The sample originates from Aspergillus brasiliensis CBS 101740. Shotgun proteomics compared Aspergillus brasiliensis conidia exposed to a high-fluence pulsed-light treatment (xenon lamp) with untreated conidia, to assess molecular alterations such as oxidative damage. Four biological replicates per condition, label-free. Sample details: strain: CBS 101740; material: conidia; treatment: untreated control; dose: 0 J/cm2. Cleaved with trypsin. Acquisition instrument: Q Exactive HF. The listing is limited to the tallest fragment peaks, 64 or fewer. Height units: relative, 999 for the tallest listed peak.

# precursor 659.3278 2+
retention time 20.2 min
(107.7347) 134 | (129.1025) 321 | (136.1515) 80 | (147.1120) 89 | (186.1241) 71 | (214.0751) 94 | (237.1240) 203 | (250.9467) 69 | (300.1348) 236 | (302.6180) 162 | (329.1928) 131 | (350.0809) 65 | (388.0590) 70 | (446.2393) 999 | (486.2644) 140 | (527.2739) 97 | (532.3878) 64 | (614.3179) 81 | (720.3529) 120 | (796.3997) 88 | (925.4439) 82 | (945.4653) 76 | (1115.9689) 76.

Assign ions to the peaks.
147.1120 y1 +K, 486.2644 y5, 796.3997 y7 +FY, 925.4439 y8 +E, 527.2739 y9(2+) +K, 129.1025 y1-H2O, 237.1240 a2

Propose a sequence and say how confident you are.
TYKEFYPNGAK [very high]

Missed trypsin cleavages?
1 in total, after K3.

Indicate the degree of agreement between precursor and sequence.
Referenced to the computed m/z of 659.3273, the error is +0.7 ppm.